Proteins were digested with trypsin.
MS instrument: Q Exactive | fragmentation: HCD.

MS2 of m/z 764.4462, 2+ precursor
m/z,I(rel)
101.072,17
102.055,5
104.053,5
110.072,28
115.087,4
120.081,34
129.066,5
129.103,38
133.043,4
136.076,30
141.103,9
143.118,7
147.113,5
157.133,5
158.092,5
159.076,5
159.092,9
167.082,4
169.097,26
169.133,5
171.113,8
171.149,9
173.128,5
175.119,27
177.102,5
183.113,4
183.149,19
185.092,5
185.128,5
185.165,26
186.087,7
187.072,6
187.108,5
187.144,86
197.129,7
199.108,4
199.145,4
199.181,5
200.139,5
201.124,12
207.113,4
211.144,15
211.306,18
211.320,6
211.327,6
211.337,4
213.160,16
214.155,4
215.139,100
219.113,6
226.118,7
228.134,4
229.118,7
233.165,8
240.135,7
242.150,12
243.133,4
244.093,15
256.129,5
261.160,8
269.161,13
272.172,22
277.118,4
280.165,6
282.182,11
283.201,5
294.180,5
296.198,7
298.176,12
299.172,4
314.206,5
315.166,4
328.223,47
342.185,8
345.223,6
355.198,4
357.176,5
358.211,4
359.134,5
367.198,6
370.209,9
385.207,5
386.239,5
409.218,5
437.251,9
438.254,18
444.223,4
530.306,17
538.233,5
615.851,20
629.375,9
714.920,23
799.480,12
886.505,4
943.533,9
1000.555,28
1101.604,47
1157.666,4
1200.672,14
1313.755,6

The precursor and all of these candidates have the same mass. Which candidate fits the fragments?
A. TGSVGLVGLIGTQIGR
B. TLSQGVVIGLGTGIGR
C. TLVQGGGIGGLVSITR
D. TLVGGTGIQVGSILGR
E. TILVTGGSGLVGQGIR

E

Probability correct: 99%
Peak identities: 101.07 [immonium Q] | 158.09 [y1-NH3] | 175.12 [y1] | 187.14 [a2] | 197.13 [b2-H2O] | 215.14 [b2] | 296.20 [int. LVT-H2O] | 299.17 [int. QGI] | 314.21 [int. LVT] | 315.17 [int. VTGG] | 328.22 [b3] | 345.22 [y3] | 530.31 [y5] | 629.38 [y6] | 799.48 [y8] | 886.51 [y9] | 943.53 [y10] | 1000.56 [y11] | 1101.60 [y12] | 1200.67 [y13] | 1313.76 [y14]